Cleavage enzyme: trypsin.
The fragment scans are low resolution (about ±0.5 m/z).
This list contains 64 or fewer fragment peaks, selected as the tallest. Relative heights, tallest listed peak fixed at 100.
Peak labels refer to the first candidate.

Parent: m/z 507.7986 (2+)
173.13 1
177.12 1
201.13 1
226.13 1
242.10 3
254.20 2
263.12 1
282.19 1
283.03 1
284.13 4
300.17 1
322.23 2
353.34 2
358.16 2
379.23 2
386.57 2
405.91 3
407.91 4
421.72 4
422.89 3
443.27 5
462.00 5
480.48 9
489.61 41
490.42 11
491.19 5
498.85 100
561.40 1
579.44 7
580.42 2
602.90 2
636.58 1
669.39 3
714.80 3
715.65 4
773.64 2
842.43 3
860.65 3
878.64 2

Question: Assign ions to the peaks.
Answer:
| m/z | ion |
|---|---|
| 498.85 | p-18^2+ |
| 480.48 | y4 |
| 579.44 | y5 |
| 715.65 | y6 |
| 407.91 | y7^2+ |
| 860.65 | b8 |
| 379.23 | y3 |
| 773.64 | b7 |
| 580.42 | y5 isotope |
| 636.58 | b6 |

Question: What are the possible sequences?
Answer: EAVK[Label:13C(6)15N(2)]VTHSK[Label:13C(6)15N(2)] - secure, 99%